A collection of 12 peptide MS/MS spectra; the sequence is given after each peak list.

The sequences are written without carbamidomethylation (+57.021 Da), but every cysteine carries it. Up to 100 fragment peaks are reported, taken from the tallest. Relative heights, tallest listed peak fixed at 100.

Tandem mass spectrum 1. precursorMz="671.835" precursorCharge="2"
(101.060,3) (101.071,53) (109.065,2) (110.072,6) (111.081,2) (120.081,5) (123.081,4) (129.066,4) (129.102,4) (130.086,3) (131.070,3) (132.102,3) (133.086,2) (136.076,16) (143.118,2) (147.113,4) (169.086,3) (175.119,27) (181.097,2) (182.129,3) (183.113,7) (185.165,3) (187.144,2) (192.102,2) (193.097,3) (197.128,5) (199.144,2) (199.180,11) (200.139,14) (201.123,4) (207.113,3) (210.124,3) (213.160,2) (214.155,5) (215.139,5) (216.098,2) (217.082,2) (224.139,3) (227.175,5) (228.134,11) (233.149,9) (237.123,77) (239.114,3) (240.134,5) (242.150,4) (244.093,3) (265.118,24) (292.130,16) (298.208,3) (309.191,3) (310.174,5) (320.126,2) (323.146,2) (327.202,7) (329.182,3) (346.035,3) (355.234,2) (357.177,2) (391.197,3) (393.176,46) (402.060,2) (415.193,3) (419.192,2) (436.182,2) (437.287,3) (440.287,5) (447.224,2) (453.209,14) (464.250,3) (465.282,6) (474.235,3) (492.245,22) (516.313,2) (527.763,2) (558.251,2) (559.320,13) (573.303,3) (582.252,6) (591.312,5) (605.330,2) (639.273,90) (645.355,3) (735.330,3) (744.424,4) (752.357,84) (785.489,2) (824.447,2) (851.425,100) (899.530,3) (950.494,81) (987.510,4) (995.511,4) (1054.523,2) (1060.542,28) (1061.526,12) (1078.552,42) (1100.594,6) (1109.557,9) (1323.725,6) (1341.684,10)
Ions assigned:
101.071: imm Q
136.076: imm Y
175.119: y1
185.165: int. VL-CO
199.144: int. VV
200.139: int. QV-CO
213.160: int. VL
228.134: int. QV
237.123: a2
265.118: b2
292.130: int. YQ
327.202: int. QVV
391.197: int. YQV
393.176: b3
436.182: y3-NH3
440.287: int. QVVL
453.209: y3
464.250: a4
474.235: b4-H2O
492.245: b4
573.303: b5-H2O
582.252: y4
591.312: b5
639.273: y5
735.330: y6-NH3
752.357: y6
851.425: y7
950.494: y8
1060.542: y9-H2O
1061.526: y9-NH3
1078.552: y9
Proposed peptide: TYQVVLGEYDR
Probability correct: 99%
Explained intensity: 76%
Bond coverage: 8 of 10
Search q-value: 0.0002
Source protein: Chymotrypsin-like elastase family member 3B (CELA3B, P08861)
Protein's organism: Homo sapiens

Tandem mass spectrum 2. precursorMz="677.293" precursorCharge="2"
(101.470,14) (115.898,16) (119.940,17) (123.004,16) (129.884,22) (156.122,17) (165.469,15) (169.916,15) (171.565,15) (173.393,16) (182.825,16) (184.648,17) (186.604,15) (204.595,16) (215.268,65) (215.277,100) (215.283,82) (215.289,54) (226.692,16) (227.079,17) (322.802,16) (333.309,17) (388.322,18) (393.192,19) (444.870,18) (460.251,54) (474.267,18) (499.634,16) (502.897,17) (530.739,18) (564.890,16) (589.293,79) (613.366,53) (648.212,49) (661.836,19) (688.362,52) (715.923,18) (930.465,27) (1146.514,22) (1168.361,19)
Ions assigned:
460.251: y4
530.739: y9-NH3^2
589.293: y5
648.212: b5-H2O
688.362: y6
930.465: y8
Proposed peptide: EM[Oxidation]M[Oxidation]NQVEGQQK
Probability correct: 90%
Explained intensity: 25%
Bond coverage: 4 of 10
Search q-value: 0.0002
Source protein: Oxysterol-binding protein-related protein 10 (OSBPL10, Q9BXB5)
Protein's organism: Homo sapiens

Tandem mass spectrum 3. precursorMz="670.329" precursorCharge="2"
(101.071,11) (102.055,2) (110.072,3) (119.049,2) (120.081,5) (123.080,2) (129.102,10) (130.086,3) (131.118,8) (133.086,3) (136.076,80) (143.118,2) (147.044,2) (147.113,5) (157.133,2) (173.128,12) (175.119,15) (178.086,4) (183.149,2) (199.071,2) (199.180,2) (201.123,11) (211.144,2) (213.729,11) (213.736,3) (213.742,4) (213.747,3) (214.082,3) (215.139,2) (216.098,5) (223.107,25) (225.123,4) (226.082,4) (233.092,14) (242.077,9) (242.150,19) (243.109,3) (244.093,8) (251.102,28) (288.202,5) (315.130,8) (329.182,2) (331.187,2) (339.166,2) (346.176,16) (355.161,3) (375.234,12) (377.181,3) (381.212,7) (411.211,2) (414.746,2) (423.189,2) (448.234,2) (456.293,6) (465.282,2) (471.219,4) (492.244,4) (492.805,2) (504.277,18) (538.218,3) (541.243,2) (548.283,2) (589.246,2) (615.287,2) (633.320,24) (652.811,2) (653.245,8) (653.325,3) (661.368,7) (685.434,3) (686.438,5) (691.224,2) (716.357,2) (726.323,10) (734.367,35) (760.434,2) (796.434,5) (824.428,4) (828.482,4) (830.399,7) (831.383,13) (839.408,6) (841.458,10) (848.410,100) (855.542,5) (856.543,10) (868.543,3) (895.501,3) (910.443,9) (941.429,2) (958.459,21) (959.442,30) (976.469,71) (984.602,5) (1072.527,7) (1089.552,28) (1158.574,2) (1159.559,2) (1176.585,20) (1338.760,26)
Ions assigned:
101.071: imm Q
102.055: imm E
136.076: imm Y
173.128: int. SL-CO
175.119: y1
201.123: int. SL
216.098: int. NT
223.107: a2
233.092: b2-H2O
242.150: int. LQ
243.109: int. QN
251.102: b2
288.202: y2
329.182: int. SLQ
346.176: b3-H2O
375.234: y3
492.244: b4
504.277: y4
633.320: y5
716.357: y6-H2O
734.367: y6
830.399: y7-H2O
831.383: y7-NH3
848.410: y7
958.459: y8-H2O
959.442: y8-NH3
976.469: y8
1072.527: y9-NH3
1089.552: y9
1158.574: y10-H2O
1159.559: y10-NH3
1176.585: y10
Proposed peptide: YSLQNTEESLR
Probability correct: 99%
Explained intensity: 68%
Bond coverage: 10 of 10
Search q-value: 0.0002
Source protein: Centromere protein M (CENPM, Q9NSP4)
Protein's organism: Homo sapiens

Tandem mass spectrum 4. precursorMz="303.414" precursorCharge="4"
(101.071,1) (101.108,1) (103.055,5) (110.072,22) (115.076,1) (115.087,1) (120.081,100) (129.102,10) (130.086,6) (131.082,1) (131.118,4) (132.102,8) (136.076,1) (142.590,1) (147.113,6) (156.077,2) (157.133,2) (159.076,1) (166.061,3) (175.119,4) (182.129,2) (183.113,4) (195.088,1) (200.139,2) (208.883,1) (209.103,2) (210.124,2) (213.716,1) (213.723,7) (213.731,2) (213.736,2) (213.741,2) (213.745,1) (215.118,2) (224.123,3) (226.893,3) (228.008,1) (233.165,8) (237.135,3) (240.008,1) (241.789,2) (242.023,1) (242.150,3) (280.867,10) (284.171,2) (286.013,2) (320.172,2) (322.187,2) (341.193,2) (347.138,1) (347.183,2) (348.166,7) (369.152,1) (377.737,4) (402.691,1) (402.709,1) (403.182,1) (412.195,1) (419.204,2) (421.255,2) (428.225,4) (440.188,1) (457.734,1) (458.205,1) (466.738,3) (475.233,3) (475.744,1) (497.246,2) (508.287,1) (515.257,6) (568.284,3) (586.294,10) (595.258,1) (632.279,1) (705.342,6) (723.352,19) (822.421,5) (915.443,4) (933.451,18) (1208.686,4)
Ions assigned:
101.071: imm Q
101.108: imm K
110.072: imm H
120.081: imm F
129.102: y1-H2O
130.086: y1-NH3
131.082: int. AS-CO
142.590: y2^2
147.113: y1
159.076: int. AS
195.088: int. GH
209.103: int. HA
233.165: a2
237.135: int. VH
241.789: y7^3
242.150: int. LQ
284.171: y2
341.193: y3
369.152: int. SSGH
402.709: y8-H2O^2
428.225: y4
466.738: y9-H2O^2
475.744: y9^2
497.246: y5-H2O
515.257: y5
568.284: y6-H2O
586.294: y6
705.342: y7-H2O
723.352: y7
822.421: y8
933.451: y9-NH3
Proposed peptide: FLQVHASSGHK
Probability correct: 99%
Explained intensity: 67%
Bond coverage: 9 of 10
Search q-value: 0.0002
Source protein: Protein pelota homolog (PELO, Q9BRX2)
Protein's organism: Homo sapiens

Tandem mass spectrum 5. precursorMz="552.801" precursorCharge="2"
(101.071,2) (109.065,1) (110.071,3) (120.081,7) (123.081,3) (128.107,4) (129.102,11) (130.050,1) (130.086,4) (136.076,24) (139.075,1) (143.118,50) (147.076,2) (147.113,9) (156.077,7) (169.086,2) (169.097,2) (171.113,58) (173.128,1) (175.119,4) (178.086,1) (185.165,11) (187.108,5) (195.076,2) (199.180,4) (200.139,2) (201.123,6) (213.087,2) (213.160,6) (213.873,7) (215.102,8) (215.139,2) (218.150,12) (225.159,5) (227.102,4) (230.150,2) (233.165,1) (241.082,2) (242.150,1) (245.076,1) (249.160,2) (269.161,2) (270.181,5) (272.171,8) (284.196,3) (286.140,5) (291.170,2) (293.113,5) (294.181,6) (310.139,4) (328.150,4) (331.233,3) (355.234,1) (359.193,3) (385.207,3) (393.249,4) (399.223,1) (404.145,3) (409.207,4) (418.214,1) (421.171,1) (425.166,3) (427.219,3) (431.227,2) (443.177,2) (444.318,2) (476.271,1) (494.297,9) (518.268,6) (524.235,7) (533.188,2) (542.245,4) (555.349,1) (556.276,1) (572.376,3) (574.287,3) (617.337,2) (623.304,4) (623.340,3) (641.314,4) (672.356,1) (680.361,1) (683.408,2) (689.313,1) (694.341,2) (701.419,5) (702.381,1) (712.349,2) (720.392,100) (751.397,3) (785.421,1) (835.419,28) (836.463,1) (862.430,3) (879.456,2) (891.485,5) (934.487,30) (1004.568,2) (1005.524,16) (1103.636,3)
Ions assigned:
120.081: imm F
129.102: y1-H2O
130.086: y1-NH3
143.118: a2
147.113: y1
171.113: b2
173.128: int. TV-CO
187.108: int. VD-CO
201.123: int. TV
213.087: int. DP
215.102: int. VD
227.102: int. PE
270.181: b3
286.140: int. AVD
294.181: y2
310.139: int. PET-H2O
328.150: int. PET
385.207: b4
393.249: y3
409.207: y7-H2O^2
418.214: y7^2
427.219: int. PETV
443.177: int. DPET
494.297: y4
574.287: int. PETVF
623.340: y5
694.341: b7-H2O
702.381: y6-H2O
712.349: b7
720.392: y6
835.419: y7
934.487: y8
1005.524: y9
Proposed peptide: VAVDPETVFK
Probability correct: 99%
Explained intensity: 64%
Bond coverage: 9 of 9
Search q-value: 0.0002

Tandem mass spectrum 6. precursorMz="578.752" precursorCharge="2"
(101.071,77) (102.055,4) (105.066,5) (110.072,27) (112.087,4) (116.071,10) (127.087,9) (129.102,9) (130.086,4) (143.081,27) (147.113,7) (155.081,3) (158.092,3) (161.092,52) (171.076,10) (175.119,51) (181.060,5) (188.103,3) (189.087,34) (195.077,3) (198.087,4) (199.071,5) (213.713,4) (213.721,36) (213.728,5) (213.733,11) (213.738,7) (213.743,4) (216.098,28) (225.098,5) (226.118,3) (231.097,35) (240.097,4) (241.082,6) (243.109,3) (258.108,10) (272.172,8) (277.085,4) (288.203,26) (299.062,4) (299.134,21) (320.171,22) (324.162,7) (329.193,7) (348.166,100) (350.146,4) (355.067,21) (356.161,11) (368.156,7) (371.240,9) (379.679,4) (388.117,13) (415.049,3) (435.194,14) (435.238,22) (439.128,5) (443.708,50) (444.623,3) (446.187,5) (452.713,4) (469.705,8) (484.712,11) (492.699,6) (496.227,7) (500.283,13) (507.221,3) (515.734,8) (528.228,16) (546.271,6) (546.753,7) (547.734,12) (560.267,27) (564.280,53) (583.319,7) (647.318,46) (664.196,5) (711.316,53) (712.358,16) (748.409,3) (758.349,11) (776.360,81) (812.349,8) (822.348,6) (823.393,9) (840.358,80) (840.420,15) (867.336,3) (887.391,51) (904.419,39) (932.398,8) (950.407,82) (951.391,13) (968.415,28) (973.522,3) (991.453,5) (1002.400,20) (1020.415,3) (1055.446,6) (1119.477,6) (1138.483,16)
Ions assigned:
101.071: imm Q
102.055: imm E
112.087: imm R-NH3
158.092: y1-NH3
161.092: a2
171.076: b2-H2O
175.119: y1
189.087: b2
288.203: y2
299.134: b3-H2O
324.162: y5-CH4SO^2
356.161: y5^2
371.240: y3-CH4SO
435.238: y3
446.187: b4
452.713: y7-CH4SO^2
484.712: y7^2
496.227: y8-CH4SO^2
500.283: y4-CH4SO
528.228: y8^2
546.271: y4-H2O
546.753: prec-CH4SO^2
564.280: y4
647.318: y5-CH4SO
711.316: y5
776.360: y6-CH4SO
822.348: y6-H2O
840.358: y6
904.419: y7-CH4SO
950.407: y7-H2O
951.391: y7-NH3
968.415: y7
991.453: y8-CH4SO
1055.446: y8
Proposed peptide: TSQEM[Oxidation]EM[Oxidation]LR
Probability correct: 99%
Explained intensity: 53%
Bond coverage: 8 of 8
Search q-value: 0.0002
Source protein: Kinesin-like protein KIF15 (KIF15, Q9NS87)
Protein's organism: Homo sapiens

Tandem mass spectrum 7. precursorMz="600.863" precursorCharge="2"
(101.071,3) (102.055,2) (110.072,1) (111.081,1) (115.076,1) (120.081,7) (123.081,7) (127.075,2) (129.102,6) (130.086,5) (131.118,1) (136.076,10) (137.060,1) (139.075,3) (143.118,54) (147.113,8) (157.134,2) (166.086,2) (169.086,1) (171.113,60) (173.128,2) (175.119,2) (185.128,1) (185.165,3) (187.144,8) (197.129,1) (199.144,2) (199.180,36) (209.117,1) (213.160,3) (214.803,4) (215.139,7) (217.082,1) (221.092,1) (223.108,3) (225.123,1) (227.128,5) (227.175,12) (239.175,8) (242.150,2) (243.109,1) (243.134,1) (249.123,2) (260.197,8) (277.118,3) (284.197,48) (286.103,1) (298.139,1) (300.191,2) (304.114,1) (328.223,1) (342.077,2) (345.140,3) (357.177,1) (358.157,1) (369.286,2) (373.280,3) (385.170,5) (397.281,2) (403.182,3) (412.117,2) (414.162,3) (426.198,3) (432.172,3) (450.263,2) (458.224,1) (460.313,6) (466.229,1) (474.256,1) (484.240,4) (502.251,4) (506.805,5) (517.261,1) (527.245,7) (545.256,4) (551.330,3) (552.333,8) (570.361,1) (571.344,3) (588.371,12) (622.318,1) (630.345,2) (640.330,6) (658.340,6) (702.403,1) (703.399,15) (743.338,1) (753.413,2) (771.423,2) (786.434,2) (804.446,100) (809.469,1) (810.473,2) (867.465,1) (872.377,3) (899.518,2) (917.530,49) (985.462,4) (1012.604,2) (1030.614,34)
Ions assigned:
101.071: imm Q
129.102: y1-H2O
130.086: y1-NH3
143.118: a2
147.113: y1
171.113: b2
185.165: int. VL-CO
187.144: int. IT-CO
197.129: int. IT-H2O
199.180: int. LI-CO
213.160: int. VL
215.139: int. IT
217.082: int. TD
227.175: int. LI
260.197: y2
284.197: b3
328.223: int. LIT
345.140: int. TDQ
369.286: a4
373.280: y3
397.281: b4
432.172: int. TDQS
450.263: y8-H2O^2
458.224: int. ITDQ
460.313: y4
506.805: y9-H2O^2
570.361: y5-H2O
571.344: y5-NH3
588.371: y5
703.399: y6
786.434: y7-H2O
804.446: y7
899.518: y8-H2O
917.530: y8
1012.604: y9-H2O
1030.614: y9
Proposed peptide: AVLITDQSILK
Probability correct: 99%
Explained intensity: 74%
Bond coverage: 9 of 10
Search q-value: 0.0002
Source protein: Rab proteins geranylgeranyltransferase component A 2 (CHML, P26374)
Protein's organism: Homo sapiens

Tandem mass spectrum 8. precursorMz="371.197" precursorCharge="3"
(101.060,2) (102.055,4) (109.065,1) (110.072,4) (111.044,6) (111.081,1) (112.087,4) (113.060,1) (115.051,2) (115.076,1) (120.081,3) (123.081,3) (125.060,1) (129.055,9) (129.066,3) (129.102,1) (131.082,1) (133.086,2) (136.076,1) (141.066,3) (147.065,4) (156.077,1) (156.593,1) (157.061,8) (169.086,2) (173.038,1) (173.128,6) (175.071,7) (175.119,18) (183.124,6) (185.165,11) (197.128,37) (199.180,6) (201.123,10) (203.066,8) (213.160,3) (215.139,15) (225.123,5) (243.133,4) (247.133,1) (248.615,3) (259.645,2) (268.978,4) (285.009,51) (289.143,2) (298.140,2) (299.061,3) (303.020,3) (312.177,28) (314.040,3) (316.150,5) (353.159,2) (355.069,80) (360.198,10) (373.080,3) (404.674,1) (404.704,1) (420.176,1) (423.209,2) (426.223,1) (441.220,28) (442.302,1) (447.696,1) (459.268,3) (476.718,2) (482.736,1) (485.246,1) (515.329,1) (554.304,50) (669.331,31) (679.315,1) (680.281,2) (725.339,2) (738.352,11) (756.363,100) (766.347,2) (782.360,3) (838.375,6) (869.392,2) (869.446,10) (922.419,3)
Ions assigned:
102.055: a1
110.072: imm H
112.087: imm R-NH3
156.593: y2^2
173.128: int. IS-CO
175.071: int. SD-CO
175.119: y1
201.123: int. IS
203.066: int. SD
215.139: a2
225.123: b2-H2O
243.133: b2
298.140: int. ISD-H2O
312.177: y2
316.150: int. ISD
423.209: y3-H2O
426.223: y7-H2O^2
441.220: y3
554.304: y4
669.331: y5
738.352: y6-H2O
756.363: y6
869.446: y7
Proposed peptide: ELISDLEHR
Probability correct: 99%
Explained intensity: 52%
Bond coverage: 7 of 8
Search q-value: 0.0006
Source protein: Tripartite motif-containing protein 5 (TRIM5, Q9C035)
Protein's organism: Homo sapiens

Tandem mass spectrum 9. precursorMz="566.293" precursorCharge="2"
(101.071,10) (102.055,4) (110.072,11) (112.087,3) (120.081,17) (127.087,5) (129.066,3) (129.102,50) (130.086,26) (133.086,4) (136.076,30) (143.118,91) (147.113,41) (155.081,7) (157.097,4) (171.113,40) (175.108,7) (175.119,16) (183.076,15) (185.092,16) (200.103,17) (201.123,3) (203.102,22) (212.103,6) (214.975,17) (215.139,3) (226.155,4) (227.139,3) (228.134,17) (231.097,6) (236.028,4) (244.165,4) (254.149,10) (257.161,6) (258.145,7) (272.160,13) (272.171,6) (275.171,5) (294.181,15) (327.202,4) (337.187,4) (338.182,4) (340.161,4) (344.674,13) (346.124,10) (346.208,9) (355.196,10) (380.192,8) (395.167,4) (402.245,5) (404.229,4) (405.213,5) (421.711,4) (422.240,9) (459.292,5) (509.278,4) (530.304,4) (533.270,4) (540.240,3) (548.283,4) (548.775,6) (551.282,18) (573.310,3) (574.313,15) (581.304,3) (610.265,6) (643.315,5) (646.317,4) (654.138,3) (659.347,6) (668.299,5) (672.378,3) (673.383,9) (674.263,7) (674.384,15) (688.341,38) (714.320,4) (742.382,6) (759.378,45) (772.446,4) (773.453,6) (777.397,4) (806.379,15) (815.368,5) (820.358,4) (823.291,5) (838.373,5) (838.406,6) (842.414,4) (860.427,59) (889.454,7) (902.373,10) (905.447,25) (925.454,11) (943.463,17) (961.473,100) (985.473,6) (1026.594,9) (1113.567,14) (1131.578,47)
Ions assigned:
101.071: imm Q
102.055: imm E
110.072: imm H
120.081: imm F
129.102: y1-H2O
130.086: y1-NH3
147.113: y1
294.181: y2
404.229: y3-H2O
405.213: y3-NH3
422.240: y3
838.406: b7
985.473: b8
1131.578: prec
Proposed peptide: KHEEVSQFK
Probability correct: 90%
Explained intensity: 20%
Bond coverage: 3 of 8
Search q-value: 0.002
Source protein: Ermin (ERMN, Q8TAM6)
Protein's organism: Homo sapiens

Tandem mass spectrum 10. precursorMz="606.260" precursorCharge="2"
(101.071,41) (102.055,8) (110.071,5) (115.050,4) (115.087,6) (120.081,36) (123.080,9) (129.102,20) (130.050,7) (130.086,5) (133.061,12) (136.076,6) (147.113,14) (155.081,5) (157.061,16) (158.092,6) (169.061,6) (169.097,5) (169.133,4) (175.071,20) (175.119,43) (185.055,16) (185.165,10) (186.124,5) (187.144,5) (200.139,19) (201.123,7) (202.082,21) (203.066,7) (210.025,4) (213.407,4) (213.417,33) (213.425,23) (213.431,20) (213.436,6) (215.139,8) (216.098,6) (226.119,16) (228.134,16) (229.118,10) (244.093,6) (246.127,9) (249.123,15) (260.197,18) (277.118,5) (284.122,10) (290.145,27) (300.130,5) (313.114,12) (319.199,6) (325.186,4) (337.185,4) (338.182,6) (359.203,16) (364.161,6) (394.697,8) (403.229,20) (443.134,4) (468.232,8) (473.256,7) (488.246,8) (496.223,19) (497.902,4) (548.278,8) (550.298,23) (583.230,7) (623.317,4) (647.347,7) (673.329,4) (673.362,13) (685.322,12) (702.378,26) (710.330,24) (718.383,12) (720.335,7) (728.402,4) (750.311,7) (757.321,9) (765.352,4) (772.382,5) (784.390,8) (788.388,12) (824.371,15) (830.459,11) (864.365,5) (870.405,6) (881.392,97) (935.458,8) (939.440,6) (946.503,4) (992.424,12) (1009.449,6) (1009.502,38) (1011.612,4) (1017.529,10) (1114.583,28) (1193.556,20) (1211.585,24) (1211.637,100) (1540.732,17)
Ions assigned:
101.071: imm Q
120.081: imm F
158.092: y1-NH3
175.071: a2
175.119: y1
185.055: b2-H2O
203.066: b2
290.145: y2
300.130: int. QGN
313.114: b3-H2O
403.229: y3
496.223: y8-H2O^2
550.298: y4
710.330: y5
824.371: y6
864.365: y7-NH3
881.392: y7
992.424: y8-NH3
1009.449: y8
Proposed peptide: DSQGNCFIDR
Probability correct: 99%
Explained intensity: 32%
Bond coverage: 8 of 9
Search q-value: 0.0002
Source protein: BTB/POZ domain-containing protein KCTD21 (KCTD21, Q4G0X4)
Protein's organism: Homo sapiens

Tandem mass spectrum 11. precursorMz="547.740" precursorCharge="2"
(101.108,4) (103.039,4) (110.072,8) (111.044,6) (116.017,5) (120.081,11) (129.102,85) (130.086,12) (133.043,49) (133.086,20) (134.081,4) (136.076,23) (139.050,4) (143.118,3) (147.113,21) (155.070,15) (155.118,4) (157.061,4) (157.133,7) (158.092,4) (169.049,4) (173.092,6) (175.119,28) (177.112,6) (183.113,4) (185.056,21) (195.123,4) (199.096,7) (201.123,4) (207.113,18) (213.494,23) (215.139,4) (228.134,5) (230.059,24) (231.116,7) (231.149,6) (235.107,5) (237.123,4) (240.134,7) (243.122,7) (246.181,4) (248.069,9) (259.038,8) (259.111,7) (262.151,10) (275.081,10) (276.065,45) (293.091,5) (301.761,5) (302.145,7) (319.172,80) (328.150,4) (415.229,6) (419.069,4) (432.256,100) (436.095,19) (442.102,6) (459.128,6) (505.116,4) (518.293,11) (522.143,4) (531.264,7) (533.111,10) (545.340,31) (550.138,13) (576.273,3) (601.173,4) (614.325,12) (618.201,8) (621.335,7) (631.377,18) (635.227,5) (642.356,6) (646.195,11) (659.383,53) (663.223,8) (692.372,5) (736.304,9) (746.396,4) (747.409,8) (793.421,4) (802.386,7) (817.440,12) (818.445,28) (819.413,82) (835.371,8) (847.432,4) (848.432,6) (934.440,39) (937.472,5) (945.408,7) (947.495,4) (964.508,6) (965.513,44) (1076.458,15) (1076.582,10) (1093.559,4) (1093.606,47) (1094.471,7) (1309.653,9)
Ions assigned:
133.043: a1
158.092: y1-NH3
175.119: y1
228.134: int. NI
248.069: a2
262.151: y2
275.081: int. CN
276.065: b2
302.145: y3-NH3
319.172: y3
415.229: y4-NH3
432.256: y4
436.095: b3
522.143: a4
533.111: b4-NH3
545.340: y5
550.138: b4
635.227: a5
642.356: y6-NH3
646.195: b5-NH3
659.383: y6
663.223: b5
802.386: y7-NH3
819.413: y7
934.440: y8
1094.471: prec
Proposed peptide: CDCNILGSR
Probability correct: 99%
Explained intensity: 46%
Bond coverage: 8 of 8
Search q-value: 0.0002
Source protein: Laminin subunit beta-3 (LAMB3, Q13751)
Protein's organism: Homo sapiens

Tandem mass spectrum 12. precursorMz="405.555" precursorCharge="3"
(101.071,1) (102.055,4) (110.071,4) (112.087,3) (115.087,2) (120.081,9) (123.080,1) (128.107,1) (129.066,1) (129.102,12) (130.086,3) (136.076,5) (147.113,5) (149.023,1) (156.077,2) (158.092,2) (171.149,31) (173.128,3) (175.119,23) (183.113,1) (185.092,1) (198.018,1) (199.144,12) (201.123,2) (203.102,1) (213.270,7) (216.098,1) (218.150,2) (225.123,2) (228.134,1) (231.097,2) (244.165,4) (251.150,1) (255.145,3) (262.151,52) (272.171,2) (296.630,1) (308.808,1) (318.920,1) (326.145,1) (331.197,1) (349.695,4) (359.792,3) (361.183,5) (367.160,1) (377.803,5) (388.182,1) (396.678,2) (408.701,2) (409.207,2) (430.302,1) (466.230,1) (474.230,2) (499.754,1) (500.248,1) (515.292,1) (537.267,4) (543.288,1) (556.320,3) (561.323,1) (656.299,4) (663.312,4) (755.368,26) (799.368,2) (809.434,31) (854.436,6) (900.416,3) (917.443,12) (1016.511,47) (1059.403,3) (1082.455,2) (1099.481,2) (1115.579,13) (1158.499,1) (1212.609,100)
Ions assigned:
102.055: imm E
112.087: imm R-NH3
158.092: y1-NH3
171.149: a2
175.119: y1
199.144: b2
262.151: y2
408.701: y7^2
474.230: y4
499.754: y9-H2O^2
500.248: y9-NH3^2
799.368: y7-NH3
900.416: y8-NH3
917.443: y8
1016.511: y9
1115.579: y10
Proposed peptide: VVVTGREPDSR
Probability correct: 99%
Explained intensity: 41%
Bond coverage: 7 of 10
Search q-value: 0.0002
Source protein: BTB/POZ domain-containing protein KCTD7 (KCTD7, Q96MP8)
Protein's organism: Homo sapiens

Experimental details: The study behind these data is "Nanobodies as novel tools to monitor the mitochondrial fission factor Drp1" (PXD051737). In terms of species, the sample is from Homo sapiens. Digestion was done with trypsin. Analysis was carried out on Q Exactive HF. The peak lists were processed by MaxQuant, which moves fragments of known charge to their 1+ m/z.